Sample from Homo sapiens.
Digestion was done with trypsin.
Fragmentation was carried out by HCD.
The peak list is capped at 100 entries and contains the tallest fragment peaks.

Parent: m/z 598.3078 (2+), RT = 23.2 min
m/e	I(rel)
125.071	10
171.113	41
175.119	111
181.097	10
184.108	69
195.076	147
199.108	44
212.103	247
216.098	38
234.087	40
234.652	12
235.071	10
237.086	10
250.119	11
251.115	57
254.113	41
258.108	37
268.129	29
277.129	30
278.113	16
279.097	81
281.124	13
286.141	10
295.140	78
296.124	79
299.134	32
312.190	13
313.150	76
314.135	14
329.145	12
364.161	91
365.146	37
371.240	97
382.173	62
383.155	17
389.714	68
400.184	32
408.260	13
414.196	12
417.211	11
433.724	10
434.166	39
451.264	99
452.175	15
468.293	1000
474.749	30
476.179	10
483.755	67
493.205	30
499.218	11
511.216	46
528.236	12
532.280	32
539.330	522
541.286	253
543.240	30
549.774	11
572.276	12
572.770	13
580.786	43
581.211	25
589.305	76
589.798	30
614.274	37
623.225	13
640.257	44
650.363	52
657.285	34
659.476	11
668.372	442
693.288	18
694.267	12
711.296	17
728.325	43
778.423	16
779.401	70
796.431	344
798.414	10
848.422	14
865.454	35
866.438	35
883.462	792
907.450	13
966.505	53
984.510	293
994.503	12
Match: NPTSQEAPPVR
Confidence: near certain
Also possible: none found
Mods: none
Theoretical neutral mass: 1194.5993 Da
Precursor mass error: +1.5 ppm
Source protein: Leucine-rich repeat-containing protein 27 (LRRC27, Q9C0I9)
Identified fragments:
175.119	y1
371.240	y3
468.293	y4
539.330	y5
668.372	y6
796.431	y7
883.462	y8
984.510	y9
541.286	y10²⁺
212.103	b2
313.150	b3
400.184	b4
528.236	b5
657.285	b6
728.325	b7
451.264	y4-NH3
650.363	y6-H2O
778.423	y7-H2O
779.401	y7-NH3
389.714	y7-H2O²⁺
865.454	y8-H2O
866.438	y8-NH3
433.724	y8-NH3²⁺
966.505	y9-H2O
483.755	y9-H2O²⁺
532.280	y10-H2O²⁺
195.076	b2-NH3
295.140	b3-H2O
296.124	b3-NH3
382.173	b4-H2O
383.155	b4-NH3
511.216	b5-NH3
640.257	b6-NH3
711.296	b7-NH3
184.108	a2
589.305	precursor-H2O²⁺
589.798	precursor-NH3²⁺
171.113	internal-PT-CO
181.097	internal-PT-H2O
199.108	internal-PT
216.098	internal-SQ
258.108	internal-QE
268.129	internal-PTS-H2O
286.141	internal-PTS
329.145	internal-QEA
414.196	internal-PTSQ
543.240	internal-PTSQE
614.274	internal-PTSQEA